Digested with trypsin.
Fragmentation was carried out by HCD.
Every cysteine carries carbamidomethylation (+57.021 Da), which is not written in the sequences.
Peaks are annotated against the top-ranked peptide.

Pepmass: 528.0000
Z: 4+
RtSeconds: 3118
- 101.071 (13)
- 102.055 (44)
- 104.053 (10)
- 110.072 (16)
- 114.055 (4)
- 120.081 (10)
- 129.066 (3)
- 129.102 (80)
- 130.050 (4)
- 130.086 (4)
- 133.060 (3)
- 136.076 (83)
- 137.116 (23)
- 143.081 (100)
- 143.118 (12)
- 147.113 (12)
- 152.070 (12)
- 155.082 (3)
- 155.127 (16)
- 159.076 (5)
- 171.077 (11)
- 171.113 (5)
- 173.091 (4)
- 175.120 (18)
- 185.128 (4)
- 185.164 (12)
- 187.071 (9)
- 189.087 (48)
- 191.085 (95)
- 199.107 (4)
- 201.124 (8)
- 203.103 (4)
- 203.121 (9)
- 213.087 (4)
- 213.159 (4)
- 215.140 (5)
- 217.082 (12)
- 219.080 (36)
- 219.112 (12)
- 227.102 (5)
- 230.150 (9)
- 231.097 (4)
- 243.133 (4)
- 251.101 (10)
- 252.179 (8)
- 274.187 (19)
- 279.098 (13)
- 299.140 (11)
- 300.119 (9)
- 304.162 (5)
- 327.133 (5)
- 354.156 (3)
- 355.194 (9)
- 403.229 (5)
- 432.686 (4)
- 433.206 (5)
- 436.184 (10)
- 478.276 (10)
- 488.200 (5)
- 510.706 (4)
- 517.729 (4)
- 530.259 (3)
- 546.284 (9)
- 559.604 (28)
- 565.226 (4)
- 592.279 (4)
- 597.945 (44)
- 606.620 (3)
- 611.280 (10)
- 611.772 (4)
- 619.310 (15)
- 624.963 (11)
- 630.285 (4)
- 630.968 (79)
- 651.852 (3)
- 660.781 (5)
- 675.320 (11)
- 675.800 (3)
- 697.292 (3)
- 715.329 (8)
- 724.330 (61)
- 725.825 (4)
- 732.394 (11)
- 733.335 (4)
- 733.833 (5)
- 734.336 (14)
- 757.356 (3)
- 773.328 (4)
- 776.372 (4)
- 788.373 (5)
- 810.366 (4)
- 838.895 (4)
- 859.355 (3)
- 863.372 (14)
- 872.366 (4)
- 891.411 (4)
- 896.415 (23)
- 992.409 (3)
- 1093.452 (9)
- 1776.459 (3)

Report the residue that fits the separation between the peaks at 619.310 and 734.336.
The separation is 115.026, consistent with aspartate (D) at residue mass 115.027.

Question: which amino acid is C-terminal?
Arginine, i.e. R.

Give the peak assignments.
191.085 -> a2, 630.968 -> y16^3+, 724.330 -> y12^2+, 102.055 -> immonium E, 597.945 -> y15^3+, 219.080 -> b2, 559.604 -> y14^3+, 896.415 -> y15^2+, 274.187 -> y2, 175.120 -> y1, 619.310 -> y5, 863.372 -> y7, 734.336 -> y6, 104.053 -> immonium M, 611.280 -> y10^2+, 1093.452 -> y9, 355.194 -> int. KPE, 715.329 -> y12-H2O^2+, 403.229 -> y3, 788.373 -> y13^2+, 488.200 -> y8-NH3^2+, 838.895 -> y14^2+, 992.409 -> y8, 675.800 -> y11^2+

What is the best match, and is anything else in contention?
{"SMVN[+0.9840]TKPEKTEEDSEEVR": "98%"}

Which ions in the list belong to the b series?
b2.

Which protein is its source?
Hsp90 co-chaperone Cdc37 (CDC37, Q16543), residues 127 to 144.